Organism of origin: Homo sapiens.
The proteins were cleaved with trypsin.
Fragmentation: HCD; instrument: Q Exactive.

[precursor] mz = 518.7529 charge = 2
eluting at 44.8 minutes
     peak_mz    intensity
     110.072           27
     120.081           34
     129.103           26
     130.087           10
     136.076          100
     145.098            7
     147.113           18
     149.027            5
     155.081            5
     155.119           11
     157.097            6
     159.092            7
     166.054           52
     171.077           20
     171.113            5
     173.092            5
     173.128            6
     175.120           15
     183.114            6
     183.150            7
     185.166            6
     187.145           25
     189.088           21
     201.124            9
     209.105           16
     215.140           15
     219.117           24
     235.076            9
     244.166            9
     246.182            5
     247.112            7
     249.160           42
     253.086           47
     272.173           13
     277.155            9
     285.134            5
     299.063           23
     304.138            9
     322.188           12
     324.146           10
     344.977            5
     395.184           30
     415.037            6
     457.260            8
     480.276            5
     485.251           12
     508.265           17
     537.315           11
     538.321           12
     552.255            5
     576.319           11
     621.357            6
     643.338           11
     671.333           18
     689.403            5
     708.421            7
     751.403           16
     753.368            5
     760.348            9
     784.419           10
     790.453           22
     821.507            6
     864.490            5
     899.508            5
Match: YLAHWLSM(ox) (98%)
Modified residues: oxidation on M8
Calculated monoisotopic mass: 1035.4848 Da
Share of listed intensity explained: 48%
Species: Homo sapiens
Termini: one end was not made by the enzyme
Fragment matches:
* 136.076 = imm Y
* 166.054 = y(1)
* 253.086 = y(2)
* 249.160 = a(2)
* 395.184 = int(AHW)
* 110.072 = imm H
* 189.088 = y(2)-CH4SO
* 671.333 = b(5)
* 508.265 = int(LAHW)
* 485.251 = b(4)
* 322.188 = int(LAH)
* 643.338 = a(5)
* 784.419 = b(6)
* 760.348 = y(6)
* 277.155 = b(2)
* 235.076 = y(2)-H2O
* 457.260 = a(4)
* 159.092 = imm W
* 552.255 = y(4)